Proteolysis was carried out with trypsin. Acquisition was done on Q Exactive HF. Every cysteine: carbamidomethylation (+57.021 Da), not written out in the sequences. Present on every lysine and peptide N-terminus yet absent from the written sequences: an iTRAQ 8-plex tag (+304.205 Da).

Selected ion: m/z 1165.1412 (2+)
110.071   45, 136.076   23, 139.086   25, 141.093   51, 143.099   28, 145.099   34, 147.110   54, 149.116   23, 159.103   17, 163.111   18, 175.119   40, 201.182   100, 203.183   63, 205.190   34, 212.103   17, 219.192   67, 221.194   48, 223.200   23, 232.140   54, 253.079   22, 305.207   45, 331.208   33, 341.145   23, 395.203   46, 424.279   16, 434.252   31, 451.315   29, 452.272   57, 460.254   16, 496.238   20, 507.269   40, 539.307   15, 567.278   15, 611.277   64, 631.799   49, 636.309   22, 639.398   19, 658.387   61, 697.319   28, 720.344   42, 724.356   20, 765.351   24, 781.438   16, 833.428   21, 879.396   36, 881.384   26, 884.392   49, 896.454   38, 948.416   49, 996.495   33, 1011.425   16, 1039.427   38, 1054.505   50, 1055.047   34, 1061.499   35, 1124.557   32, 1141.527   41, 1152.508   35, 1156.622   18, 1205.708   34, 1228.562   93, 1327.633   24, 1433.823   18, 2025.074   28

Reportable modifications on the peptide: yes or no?
None to report.

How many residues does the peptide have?
Residues: 15.

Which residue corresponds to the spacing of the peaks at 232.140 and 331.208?
The match is valine (V): gap 99.068, residue mass 99.068.

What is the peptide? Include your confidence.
{"FSLEDLDKDVVEVGR": "99%"}

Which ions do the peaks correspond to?
175.119 (y1), 232.140 (y2), 331.208 (y3), 460.254 (y4), 539.307 (b2), 658.387 (y6), 781.438 (b4), 1156.622 (prec-NH3++), 1205.708 (y8), 1433.823 (y10)

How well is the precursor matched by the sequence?
The error is -4.6 ppm, given a calculated m/z of 1165.1466.